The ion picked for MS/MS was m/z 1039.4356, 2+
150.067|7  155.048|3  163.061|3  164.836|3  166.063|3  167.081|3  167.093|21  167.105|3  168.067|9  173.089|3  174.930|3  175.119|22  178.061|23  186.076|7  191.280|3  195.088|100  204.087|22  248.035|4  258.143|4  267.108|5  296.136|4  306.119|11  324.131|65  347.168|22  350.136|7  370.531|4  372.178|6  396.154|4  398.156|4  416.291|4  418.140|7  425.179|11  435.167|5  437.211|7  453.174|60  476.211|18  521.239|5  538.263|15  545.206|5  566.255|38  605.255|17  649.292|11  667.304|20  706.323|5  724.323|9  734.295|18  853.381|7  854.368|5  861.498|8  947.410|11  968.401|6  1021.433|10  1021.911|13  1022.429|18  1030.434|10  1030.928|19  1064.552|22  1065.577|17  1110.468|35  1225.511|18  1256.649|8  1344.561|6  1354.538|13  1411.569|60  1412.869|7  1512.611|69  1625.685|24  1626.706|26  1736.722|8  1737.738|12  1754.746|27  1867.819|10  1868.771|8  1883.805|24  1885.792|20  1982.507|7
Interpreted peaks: 175.119 y1, 347.168 y3, 476.211 y4, 605.255 y5, 734.295 y6, 947.410 y8, 1110.468 y9, 1225.511 y10, 1354.538 y11, 1411.569 y12, 1512.611 y13, 1625.685 y14, 1754.746 y15, 1883.805 y16, 195.088 b2, 324.131 b3, 453.174 b4, 566.255 b5, 667.304 b6, 724.323 b7, 853.381 b8, 968.401 b9, 1344.561 b12, 1736.722 y15-18, 1737.738 y15-17, 306.119 b3-18, 435.167 b4-18, 649.292 b6-18, 706.323 b7-18, 167.093 a2, 296.136 a3, 425.179 a4, 538.263 a5, 1030.434 precursor-18^2, 1030.928 precursor-17^2, 267.108 internal-HE, 372.178 internal-EEL, 396.154 internal-HEE
Best match: GHEELTGEDYNVEEEGDR - firm
Mods: none | Calculated mass: 2076.8508 Da | Bond coverage: 14 of 17 | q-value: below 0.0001 | Residues the ladder does not order: G1-H2, N11-V12, G16-D17

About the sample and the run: Peptides were produced with trypsin as the protease. The fragments were produced by HCD.